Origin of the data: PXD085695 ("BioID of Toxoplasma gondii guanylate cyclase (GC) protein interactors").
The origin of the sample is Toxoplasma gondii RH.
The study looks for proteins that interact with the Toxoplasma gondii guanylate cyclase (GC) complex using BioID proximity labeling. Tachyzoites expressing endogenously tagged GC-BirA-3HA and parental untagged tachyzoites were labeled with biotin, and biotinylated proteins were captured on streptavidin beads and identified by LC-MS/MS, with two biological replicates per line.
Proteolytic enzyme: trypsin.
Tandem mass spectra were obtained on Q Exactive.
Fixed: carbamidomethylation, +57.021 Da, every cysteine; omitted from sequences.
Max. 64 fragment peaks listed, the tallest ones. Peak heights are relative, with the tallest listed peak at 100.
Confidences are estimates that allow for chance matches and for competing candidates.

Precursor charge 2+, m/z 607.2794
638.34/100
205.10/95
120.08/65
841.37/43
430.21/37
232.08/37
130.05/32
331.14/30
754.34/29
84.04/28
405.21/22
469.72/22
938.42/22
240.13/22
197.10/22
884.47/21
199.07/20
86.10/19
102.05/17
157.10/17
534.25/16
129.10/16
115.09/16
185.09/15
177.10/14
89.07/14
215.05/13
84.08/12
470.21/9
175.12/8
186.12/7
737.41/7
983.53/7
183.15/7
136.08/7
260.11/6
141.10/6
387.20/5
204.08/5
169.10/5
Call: FGAPSGYEGSGGK [99%]
Modifications: none
Molecular formula: C53H76N14O19
Calculated mass: 1212.5411 Da
Precursor mass error: +2.6 ppm
Cleavages seen: 6 of 12
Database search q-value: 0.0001
Taxon: Toxoplasma gondii
Labelled peaks: b2 (205.10) | immonium F (120.08) | y9 (841.37) | y8 (754.34) | immonium E-H2O (84.04) | y5 (405.21) | y10++ (469.72) | y10 (938.42) | immonium E (102.05) | y6 (534.25) | y1-H2O (129.10) | a2 (177.10) | immonium K-NH3 (84.08) | y2-H2O (186.12) | immonium Y (136.08) | y5-H2O (387.20)
Probably co-isolated: ACVFVPHTAGR/2 at m/z 607.81, with y1 (175.12) | b2 (232.08) | b3 (331.14) | y6 (638.34) | y7 (737.41) | y8 (884.47)